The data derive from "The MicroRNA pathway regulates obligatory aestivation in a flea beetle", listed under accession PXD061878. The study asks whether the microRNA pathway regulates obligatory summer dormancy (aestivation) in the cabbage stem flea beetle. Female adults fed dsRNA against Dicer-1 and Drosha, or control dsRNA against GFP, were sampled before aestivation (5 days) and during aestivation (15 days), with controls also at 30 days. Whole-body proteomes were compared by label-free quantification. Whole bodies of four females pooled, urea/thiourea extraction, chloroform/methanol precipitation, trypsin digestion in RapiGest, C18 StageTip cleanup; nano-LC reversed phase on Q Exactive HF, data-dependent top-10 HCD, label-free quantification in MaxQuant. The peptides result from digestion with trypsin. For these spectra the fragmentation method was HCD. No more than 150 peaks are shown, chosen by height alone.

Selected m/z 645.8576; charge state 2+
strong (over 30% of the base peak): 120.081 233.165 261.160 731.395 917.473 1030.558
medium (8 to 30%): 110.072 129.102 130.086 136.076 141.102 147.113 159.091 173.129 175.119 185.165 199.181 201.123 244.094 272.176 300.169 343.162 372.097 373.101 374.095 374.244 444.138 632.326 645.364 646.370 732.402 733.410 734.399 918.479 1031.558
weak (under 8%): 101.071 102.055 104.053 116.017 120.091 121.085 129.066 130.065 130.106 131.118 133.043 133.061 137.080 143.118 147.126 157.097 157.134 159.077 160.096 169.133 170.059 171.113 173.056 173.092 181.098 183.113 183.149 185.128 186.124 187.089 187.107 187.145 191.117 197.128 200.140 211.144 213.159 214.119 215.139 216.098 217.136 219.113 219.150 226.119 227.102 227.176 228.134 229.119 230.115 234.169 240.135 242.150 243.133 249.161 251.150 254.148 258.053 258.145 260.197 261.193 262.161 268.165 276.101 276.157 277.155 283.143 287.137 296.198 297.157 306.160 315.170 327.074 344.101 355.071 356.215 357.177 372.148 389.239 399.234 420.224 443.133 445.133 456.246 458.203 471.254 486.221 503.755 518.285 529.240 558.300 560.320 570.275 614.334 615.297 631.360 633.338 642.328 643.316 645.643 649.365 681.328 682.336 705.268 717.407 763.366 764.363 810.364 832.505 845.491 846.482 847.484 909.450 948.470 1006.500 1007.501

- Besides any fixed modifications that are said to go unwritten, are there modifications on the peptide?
  Negative.

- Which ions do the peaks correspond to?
  imm. E at 102.055; imm. F at 120.081; imm. F iso1 at 121.085; y1-H2O at 129.102; y1-NH3 at 130.086; y1-H2O iso1 at 130.106; y1 at 147.113; imm. W at 159.091; imm. W iso1 at 160.096; internal VN-CO at 186.124; internal IL-CO at 199.181; internal VN at 214.119; internal EL-CO at 215.139; internal NE-CO at 216.098; internal IL at 227.176; a2 at 233.165; a2 iso1 at 234.169; internal EL at 243.133; internal NE at 244.094; y2-H2O at 258.145; b2 at 261.160; b2 iso1 at 262.161; internal LW-CO at 272.176; y2 at 276.157; internal LW at 300.169; internal VNE at 343.162; internal NEL at 357.177; b3 at 374.244; y3 at 389.239; internal VNEL at 456.246; internal NELE at 486.221; y4 at 518.285; internal WVNE at 529.240; b4 at 560.320; y5-NH3 at 615.297; y5 at 632.326; y6 at 731.395; y6 iso1 at 732.402; y6 iso2 at 733.410; y7 at 917.473; y7 iso1 at 918.479; y8 at 1030.558; y8 iso1 at 1031.558

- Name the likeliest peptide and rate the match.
  FILWVNELEK
Posterior probability: 0.99
Other possibilities: none in contention

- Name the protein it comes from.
  KASH domain-containing protein (PSYICH_LOCUS12718, A0A9P0D983), residues 16413 to 16422.

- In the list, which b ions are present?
  b2, b3 and b4.